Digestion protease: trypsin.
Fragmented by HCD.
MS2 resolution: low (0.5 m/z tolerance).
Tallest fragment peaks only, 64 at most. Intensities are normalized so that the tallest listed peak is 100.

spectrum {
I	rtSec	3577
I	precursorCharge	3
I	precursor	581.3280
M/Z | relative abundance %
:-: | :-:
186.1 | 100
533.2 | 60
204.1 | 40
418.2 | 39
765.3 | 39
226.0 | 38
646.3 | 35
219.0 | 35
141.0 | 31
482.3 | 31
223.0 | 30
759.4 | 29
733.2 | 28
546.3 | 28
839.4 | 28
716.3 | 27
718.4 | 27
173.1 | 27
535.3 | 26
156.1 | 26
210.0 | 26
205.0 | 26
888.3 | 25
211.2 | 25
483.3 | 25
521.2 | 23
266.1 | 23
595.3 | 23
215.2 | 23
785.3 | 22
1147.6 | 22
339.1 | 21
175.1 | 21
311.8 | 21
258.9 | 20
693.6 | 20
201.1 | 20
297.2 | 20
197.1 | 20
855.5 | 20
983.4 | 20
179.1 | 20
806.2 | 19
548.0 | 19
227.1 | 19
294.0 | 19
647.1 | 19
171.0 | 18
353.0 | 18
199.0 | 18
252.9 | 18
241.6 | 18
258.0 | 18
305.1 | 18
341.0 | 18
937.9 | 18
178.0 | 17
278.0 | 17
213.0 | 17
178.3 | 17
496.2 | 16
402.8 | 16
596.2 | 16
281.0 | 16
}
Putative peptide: [+57.0215]-KAPQLTSAELIDLTGK
Certainty: likely, 80%
Also possible: K[+57.0215]APQLTSAELIDLTGK, unlikely, 10%
Localization is not certain.
Observed mass: 1740.962 Da
Annotated peaks, assuming the first:
186.1 → b1
533.2 → y5
204.1 → y2
418.2 → y4
765.3 → b7-H2O
646.3 → y6
482.3 → b4
759.4 → y7
888.3 → y8
595.3 → b5
1147.6 → y11
983.4 → b9
241.6 → b4 2+
305.1 → y3